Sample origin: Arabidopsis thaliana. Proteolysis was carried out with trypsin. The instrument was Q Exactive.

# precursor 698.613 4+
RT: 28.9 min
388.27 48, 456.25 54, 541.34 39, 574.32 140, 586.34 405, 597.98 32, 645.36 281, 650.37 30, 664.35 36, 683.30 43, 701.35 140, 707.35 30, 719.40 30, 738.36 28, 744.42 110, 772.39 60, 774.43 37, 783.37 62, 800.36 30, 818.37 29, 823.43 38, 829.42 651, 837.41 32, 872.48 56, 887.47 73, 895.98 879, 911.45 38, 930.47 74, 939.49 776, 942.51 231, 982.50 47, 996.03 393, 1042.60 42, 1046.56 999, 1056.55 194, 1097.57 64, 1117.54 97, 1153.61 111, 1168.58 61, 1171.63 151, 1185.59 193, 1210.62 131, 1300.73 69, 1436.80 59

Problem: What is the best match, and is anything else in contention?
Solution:
1. VANSDGGVTLSPEQHKEVAQVAGELQK	very strong

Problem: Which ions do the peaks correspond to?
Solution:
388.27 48 ?, 456.25 54 ?, 541.34 39 ?, 574.32 140 y5, 586.34 405 ?, 597.98 32 ?, 645.36 281 y6, 650.37 30 y12++, 664.35 36 y18+++, 683.30 43 b8-NH3, 701.35 140 ?, 707.35 30 ?, 719.40 30 ?, 738.36 28 ?, 744.42 110 y7, 772.39 60 ?, 774.43 37 y14-NH3++, 783.37 62 b9-H2O, 800.36 30 ?, 818.37 29 ?, 823.43 38 ?, 829.42 651 ?, 837.41 32 ?, 872.48 56 y8, 887.47 73 y16-NH3++, 895.98 879 y16++, 911.45 38 ?, 930.47 74 y17-H2O++, 939.49 776 y17++, 942.51 231 ?, 982.50 47 ?, 996.03 393 y18++, 1042.60 42 y10, 1046.56 999 y19++, 1056.55 194 ?, 1097.57 64 ?, 1117.54 97 ?, 1153.61 111 y11-H2O, 1168.58 61 ?, 1171.63 151 y11, 1185.59 193 ?, 1210.62 131 y23++, 1300.73 69 ?, 1436.80 59 y13

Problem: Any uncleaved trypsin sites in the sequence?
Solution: Cleavage was missed after K16, for a total of 1.

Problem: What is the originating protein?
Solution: Probable plastid-lipid-associated protein 8, chloroplastic (PAP8, Q941D3), residues 76 to 102; number of other genes with the same peptide: 2.